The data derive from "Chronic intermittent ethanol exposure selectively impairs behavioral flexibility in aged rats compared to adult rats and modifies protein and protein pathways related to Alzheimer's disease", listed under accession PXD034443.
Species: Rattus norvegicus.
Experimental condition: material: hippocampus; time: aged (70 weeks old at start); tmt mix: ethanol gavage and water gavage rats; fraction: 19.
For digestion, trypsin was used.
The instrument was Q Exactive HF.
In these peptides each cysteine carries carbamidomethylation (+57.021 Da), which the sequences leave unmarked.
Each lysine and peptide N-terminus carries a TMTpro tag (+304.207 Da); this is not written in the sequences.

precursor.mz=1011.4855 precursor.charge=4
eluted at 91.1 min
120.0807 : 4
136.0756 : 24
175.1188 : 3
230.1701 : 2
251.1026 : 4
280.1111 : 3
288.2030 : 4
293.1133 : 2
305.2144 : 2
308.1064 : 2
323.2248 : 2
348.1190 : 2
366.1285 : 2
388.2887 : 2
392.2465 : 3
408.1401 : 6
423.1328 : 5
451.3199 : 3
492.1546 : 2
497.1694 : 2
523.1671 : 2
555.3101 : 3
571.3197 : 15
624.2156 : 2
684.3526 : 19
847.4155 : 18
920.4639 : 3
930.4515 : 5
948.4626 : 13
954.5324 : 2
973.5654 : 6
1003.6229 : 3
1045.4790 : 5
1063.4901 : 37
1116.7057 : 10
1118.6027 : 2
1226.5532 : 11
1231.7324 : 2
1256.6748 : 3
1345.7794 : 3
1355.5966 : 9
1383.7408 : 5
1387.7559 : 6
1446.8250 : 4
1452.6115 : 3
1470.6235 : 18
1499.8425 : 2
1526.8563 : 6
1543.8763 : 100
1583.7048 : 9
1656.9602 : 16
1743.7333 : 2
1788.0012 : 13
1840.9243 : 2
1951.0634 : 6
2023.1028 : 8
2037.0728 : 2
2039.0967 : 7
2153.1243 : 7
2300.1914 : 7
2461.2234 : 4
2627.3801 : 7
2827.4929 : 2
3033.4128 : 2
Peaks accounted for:
* 175.1188 = y1
* 288.2030 = y2
* 571.3197 = y5
* 1003.6229 = y6
* 1116.7057 = y7
* 1231.7324 = y8
* 1345.7794 = y9
* 1446.8250 = y10
* 1543.8763 = y11
* 1656.9602 = y12
* 1788.0012 = y13
* 1951.0634 = y14
* 2153.1243 = y16
* 2300.1914 = y17
* 392.2465 = b1
* 555.3101 = b2
* 684.3526 = b3
* 847.4155 = b4
* 948.4626 = b5
* 1063.4901 = b6
* 1226.5532 = b7
* 1355.5966 = b8
* 1470.6235 = b9
* 1583.7048 = b10
* 1743.7333 = b11
* 1526.8563 = y11-NH3
* 930.4515 = b5-H2O
* 1045.4790 = b6-H2O
* 1452.6115 = b9-H2O
* 920.4639 = a5
* 251.1026 = internal SY
* 280.1111 = internal CF-CO
* 293.1133 = internal YE
* 308.1064 = internal CF
* 348.1190 = internal DSY-H2O
* 366.1285 = internal DSY
* 408.1401 = internal DYE
* 423.1328 = internal CFD
* 497.1694 = internal DSYM
* 523.1671 = internal DYED
* 973.5654 = internal PTNDLK
* 120.0807 = Imm-F
* 136.0756 = Imm-Y
* 305.2144 = tag ion
Peptide call: SYEYTDYEDLCFDSYMIPTNDLKPGELR
Confidence: 99%
Competing matches: none in contention
Molecular formula: C168[13C]14H270N36[15N]4O59S2
Monoisotopic mass: 4041.9149 Da
Error: -0.5 ppm
Matched intensity: 86%
Bond coverage: 24 of 27
Source protein: Cytochrome c oxidase subunit 2 (Mt-co2, P00406)
Residues: 107-134
Cleavage: one end was not made by the enzyme
Order not fixed by the main ion series: D13-S14, P24-E26